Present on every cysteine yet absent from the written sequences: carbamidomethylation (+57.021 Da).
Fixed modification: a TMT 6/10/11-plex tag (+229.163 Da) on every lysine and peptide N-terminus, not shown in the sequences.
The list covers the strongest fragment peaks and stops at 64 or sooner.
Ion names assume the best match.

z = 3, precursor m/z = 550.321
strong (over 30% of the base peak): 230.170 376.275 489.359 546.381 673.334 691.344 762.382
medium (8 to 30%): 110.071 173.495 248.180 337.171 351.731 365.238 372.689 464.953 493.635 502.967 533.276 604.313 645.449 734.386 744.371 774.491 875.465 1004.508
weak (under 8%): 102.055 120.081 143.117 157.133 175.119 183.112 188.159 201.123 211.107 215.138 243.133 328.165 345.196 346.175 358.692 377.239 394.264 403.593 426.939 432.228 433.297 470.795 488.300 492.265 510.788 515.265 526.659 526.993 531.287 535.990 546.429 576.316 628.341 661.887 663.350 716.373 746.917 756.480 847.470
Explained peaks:
  376.275 y1
  489.359 y2
  546.381 y3
  645.449 y4
  774.491 y5
  345.196 b1
  432.228 b2
  533.276 b3
  604.313 b4
  691.344 b5
  762.382 b6
  875.465 b7
  1004.508 b8
  756.480 y5-H2O
  515.265 b3-H2O
  673.334 b5-H2O
  744.371 b6-H2O
  576.316 a4
  663.350 a5
  734.386 a6
  847.470 a7
  215.138 int IE-CO
  243.133 int IE
  102.055 immonium E
  230.170 intact tag
Best candidate: DSTASAIEVGLK (99%)
Calculated mass: 1647.9449 Da; Share of listed intensity explained: 70%; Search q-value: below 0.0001; Precursor neutral mass: 1647.941 Da

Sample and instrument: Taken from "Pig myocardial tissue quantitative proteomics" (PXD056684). Organism(s): Sus scrofa domesticus. The sample: strain: Large White; material: myocardial tissue. The digestion used trypsin. The instrument was Orbitrap Fusion, and the fragmentation method was HCD.